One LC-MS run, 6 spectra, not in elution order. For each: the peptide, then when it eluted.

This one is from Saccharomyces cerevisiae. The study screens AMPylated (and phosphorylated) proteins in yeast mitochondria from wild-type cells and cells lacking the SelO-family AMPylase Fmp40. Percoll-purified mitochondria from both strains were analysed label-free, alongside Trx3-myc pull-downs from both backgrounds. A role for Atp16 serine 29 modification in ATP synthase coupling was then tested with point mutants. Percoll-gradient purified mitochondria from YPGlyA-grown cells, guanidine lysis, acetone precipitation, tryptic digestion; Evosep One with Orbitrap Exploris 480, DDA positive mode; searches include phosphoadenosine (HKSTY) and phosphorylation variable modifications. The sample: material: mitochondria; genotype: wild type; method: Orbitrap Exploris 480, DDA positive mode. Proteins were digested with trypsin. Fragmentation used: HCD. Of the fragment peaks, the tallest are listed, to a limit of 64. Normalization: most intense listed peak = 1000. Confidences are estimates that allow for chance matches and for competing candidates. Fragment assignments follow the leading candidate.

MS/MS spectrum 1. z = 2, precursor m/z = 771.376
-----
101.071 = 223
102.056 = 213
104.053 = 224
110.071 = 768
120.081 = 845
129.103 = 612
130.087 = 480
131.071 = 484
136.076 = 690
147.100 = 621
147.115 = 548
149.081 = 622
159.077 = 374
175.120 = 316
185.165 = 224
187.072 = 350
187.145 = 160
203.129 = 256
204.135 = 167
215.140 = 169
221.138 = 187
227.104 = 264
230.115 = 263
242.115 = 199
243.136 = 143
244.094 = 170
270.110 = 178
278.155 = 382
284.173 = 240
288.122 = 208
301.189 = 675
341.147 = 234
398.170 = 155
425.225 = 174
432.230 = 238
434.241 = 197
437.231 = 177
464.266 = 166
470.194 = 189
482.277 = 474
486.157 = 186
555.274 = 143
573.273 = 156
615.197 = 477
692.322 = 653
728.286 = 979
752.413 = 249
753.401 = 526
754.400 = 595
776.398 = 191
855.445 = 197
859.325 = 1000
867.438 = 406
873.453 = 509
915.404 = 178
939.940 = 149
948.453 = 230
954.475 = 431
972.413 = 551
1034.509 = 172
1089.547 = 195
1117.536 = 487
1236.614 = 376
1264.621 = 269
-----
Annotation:
| m/z | ion |
|---|---|
| 147.12 | y1 +K |
| 278.16 | y2 +M |
| 425.23 | y3 +F |
| 752.41 | b6 |
| 867.44 | b7 +D |
| 954.48 | b8 +S |
| 1117.54 | b9 +Y |
| 1264.62 | b10 +F |
| 129.10 | y1-H2O |
| 130.09 | y1-NH3 |
| 1089.55 | a9 |
| 1236.61 | a10 |
| 398.17 | int(SYF) |
| 104.05 | imm. M |
| 120.08 | imm. F |
| 136.08 | imm. Y |
Potential peptides:
#1 RYIYGVDSYFMK, 90%
Retention time: 50.4 min

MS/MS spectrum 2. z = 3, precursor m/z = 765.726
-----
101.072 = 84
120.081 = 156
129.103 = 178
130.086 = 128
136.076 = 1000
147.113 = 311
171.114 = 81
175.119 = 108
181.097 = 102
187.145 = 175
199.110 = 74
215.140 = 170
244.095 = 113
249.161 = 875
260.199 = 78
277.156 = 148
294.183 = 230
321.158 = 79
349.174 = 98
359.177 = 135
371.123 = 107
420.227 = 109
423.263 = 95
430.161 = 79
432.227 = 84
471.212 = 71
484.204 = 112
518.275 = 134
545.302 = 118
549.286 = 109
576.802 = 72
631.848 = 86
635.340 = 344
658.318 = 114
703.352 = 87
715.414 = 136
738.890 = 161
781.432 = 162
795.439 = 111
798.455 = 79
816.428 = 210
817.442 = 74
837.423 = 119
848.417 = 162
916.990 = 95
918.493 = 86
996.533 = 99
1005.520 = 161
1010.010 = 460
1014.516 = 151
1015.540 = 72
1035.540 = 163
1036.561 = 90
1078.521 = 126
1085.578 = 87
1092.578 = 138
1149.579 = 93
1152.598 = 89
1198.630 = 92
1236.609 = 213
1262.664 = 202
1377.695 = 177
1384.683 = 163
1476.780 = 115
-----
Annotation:
| m/z | ion |
|---|---|
| 147.11 | y1 +K |
| 260.20 | y2 +L |
| 423.26 | y3 +Y |
| 635.34 | y5 +PD |
| 1005.52 | y8 +VRD |
| 1092.58 | y9 +S |
| 1262.66 | y11 +GI |
| 631.85 | y11(2+) |
| 1377.70 | y12 +D |
| 1476.78 | y13 +V |
| 738.89 | y13(2+) |
| 795.44 | y14(2+) +L |
| 916.99 | y16(2+) +NE |
| 1010.01 | y18(2+) +GE |
| 277.16 | b2 +YI |
| 129.10 | y1-H2O |
| 130.09 | y1-NH3 |
| 249.16 | a2 |
| 171.11 | int(IG) |
| 244.10 | int(EN) |
| 430.16 | int(GENE) |
| 136.08 | imm. Y |
Potential peptides:
#1 YIGENELVDGISVRDPDYLK, 99%
Retention time: 57.5 min

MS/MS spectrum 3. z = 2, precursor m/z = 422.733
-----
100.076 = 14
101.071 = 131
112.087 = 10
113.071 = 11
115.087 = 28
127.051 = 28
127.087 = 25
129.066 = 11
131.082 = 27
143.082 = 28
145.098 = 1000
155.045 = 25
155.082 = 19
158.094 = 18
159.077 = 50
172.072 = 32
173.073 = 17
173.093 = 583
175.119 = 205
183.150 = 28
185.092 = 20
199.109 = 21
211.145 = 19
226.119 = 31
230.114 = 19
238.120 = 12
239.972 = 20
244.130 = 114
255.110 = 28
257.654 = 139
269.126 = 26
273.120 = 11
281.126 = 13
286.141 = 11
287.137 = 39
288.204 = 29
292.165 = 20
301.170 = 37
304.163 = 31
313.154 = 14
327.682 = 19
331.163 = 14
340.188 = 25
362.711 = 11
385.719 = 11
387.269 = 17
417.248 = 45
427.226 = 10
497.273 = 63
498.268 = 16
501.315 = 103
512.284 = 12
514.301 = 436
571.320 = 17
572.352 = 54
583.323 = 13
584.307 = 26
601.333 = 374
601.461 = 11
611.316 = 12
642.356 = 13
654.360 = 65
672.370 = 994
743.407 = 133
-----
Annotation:
| m/z | ion |
|---|---|
| 175.12 | y1 +R |
| 304.16 | y2 +E |
| 417.25 | y3 +I |
| 514.30 | y4 +P |
| 257.65 | y4(2+) |
| 601.33 | y5 +S |
| 301.17 | y5(2+) |
| 672.37 | y6 +A |
| 743.41 | y7 +A |
| 173.09 | b2 +TA |
| 244.13 | b3 +A |
| 331.16 | b4 +S |
| 158.09 | y1-NH3 |
| 287.14 | y2-NH3 |
| 497.27 | y4-NH3 |
| 583.32 | y5-H2O |
| 584.31 | y5-NH3 |
| 292.17 | y5-H2O(2+) |
| 654.36 | y6-H2O |
| 327.68 | y6-H2O(2+) |
| 155.08 | b2-H2O |
| 226.12 | b3-H2O |
| 313.15 | b4-H2O |
| 145.10 | a2 |
| 115.09 | int(AA-CO) |
| 131.08 | int(AS-CO) |
| 143.08 | int(AA) |
| 159.08 | int(AS) |
| 183.15 | int(PI-CO) |
| 185.09 | int(SP) |
| 211.15 | int(PI) |
| 230.11 | int(AAS) |
| 340.19 | int(PIE) |
| 112.09 | imm. R-NH3 |
Potential peptides:
#1 TAASPIER, 99%
Retention time: 7.5 min

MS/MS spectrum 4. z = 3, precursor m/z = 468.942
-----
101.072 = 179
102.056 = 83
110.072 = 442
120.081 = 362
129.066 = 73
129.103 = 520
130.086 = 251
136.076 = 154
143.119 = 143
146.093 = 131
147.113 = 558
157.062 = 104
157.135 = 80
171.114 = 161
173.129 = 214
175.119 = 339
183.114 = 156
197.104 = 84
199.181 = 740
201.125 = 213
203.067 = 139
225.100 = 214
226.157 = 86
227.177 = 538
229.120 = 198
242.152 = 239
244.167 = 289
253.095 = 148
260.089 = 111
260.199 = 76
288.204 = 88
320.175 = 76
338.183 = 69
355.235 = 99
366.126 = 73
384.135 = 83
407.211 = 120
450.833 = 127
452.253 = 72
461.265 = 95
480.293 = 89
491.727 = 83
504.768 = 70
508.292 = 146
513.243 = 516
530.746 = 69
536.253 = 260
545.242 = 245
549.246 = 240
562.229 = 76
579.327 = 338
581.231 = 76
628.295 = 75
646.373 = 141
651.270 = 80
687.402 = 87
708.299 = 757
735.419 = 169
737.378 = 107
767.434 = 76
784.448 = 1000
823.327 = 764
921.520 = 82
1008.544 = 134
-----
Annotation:
| m/z | ion |
|---|---|
| 175.12 | y1 +R |
| 687.40 | y5 |
| 784.45 | y6 +P |
| 921.52 | y7 +H |
| 461.27 | y7(2+) |
| 1008.54 | y8 +S |
| 504.77 | y8(2+) |
| 646.37 | y11(2+) +GII |
| 171.11 | b2 +IG |
| 767.43 | y6-NH3 |
| 143.12 | a2 |
| 320.18 | int(ISH-H2O) |
| 338.18 | int(ISH) |
| 110.07 | imm. H |
| 136.08 | imm. Y |
Potential peptides:
#1 IGIISHPYIHVR, 99%
Retention time: 31.7 min

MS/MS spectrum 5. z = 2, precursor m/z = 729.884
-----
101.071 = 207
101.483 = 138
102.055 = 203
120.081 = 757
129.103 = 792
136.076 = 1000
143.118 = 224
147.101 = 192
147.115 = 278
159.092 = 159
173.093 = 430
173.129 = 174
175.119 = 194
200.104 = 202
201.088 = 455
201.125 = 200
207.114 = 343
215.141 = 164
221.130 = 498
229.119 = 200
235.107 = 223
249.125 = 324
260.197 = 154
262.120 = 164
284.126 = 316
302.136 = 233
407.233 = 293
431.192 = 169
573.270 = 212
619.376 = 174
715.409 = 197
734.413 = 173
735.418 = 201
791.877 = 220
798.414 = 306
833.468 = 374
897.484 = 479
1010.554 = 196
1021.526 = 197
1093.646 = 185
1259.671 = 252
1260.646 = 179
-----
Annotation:
| m/z | ion |
|---|---|
| 147.12 | y1 +K |
| 260.20 | y2 +L |
| 407.23 | y3 +M(ox) |
| 798.41 | y6 +DYL |
| 897.48 | y7 +V |
| 1010.55 | y8 +L |
| 201.09 | b2 +AE |
| 302.14 | b3 +T |
| 129.10 | y1-H2O |
| 734.41 | y6-CH4SO |
| 284.13 | b3-H2O |
| 431.19 | b4-H2O |
| 173.09 | a2 |
| 221.13 | int(TF-CO) |
| 249.13 | int(TF) |
| 102.06 | imm. E |
| 120.08 | imm. F |
| 136.08 | imm. Y |
Potential peptides:
#1 AETFLVDYLM(ox)LK, 99%
Retention time: 80.4 min

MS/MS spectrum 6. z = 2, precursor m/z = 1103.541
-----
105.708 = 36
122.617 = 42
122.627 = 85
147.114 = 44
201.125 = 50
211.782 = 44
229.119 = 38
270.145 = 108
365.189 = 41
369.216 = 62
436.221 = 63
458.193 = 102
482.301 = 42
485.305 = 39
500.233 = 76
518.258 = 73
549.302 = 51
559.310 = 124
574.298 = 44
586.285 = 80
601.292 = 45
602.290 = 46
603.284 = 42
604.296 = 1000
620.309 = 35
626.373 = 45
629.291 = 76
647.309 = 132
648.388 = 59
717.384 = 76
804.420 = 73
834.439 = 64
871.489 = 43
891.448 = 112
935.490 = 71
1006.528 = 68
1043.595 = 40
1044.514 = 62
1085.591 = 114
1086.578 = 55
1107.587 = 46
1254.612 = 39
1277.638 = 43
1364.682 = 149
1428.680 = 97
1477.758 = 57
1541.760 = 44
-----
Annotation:
| m/z | ion |
|---|---|
| 147.11 | y1 +K |
| 365.19 | y3 +M(ox)A |
| 436.22 | y4 +A |
| 549.30 | y5 +L |
| 834.44 | y8 +ADV |
| 935.49 | y9 +T |
| 1006.53 | y10 +A |
| 1107.59 | y11 +T |
| 1254.61 | y12 +M(ox) |
| 1428.68 | y14 +SS |
| 1541.76 | y15 +I |
| 201.13 | y2-NH3 |
| 871.49 | y9-CH4SO |
| 1277.64 | y13-CH4SO |
| 1364.68 | y14-CH4SO |
| 1477.76 | y15-CH4SO |
| 270.15 | b3-H2O |
| 500.23 | b5-H2O |
| 647.31 | b6-H2O |
Potential peptides:
#1 STVETFISSM(ox)TATADVLAM(ox)AK, 99%
Retention time: 67.8 min